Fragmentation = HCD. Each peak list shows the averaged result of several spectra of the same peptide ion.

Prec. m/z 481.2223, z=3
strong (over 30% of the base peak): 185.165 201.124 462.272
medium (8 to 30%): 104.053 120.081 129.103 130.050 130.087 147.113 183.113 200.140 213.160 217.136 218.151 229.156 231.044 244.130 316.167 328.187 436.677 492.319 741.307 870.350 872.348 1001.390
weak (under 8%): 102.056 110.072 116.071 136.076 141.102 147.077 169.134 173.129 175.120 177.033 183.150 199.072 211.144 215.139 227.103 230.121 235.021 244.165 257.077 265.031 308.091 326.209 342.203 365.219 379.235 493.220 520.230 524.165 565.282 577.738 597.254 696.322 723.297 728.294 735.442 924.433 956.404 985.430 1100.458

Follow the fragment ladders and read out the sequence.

Precursor (3+) at m/z 481.2223: neutral mass 1440.645 Da.

Here is the y series, read from the C-terminus and starting from water plus a proton (19.018):
y1 147.113: +128.095 = K
y2 218.151: +71.038 = A
y3 365.219: +147.068 = F
y4 462.272: +97.053 = P
y5 870.350: +408.078 = C(+305.07)
y6 1001.390: +131.040 = M
Going from the last y ion to the whole peptide (MH+): 440.26 = a gap of unknown composition

We read the b series from the N-terminus, starting from a proton (1.007):
b2 213.160: +212.153 = perhaps L/I + V (order unknown)
b3 328.187: +115.027 = D

b 328.187 plus y 1001.390 differs from the neutral mass plus two protons by 113.08 = L/I

Combined: <gap 212.153>DLMC(+305.07)PFAK. These steps give only the mass of each gap. Any L could be I.

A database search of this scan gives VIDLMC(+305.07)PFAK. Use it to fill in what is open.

Gap 212.153 -> VI (212.152)
Its calculated mass is 1440.645 Da, and the precursor gives 1440.645.

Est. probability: 99%
What each peak is: 104.053 -> M immonium, 120.081 -> F immonium, 129.103 -> y1-H2O, 130.087 -> y1-NH3, 147.113 -> y1, 183.113 -> y3++, 185.165 -> a2, 200.140 -> y2-H2O, 201.124 -> y2-NH3, 213.160 -> b2, 218.151 -> y2, 316.167 -> internal-PFA, 328.187 -> b3, 342.203 -> internal-IDL, 365.219 -> y3, 462.272 -> y4, 870.350 -> y5, 1001.390 -> y6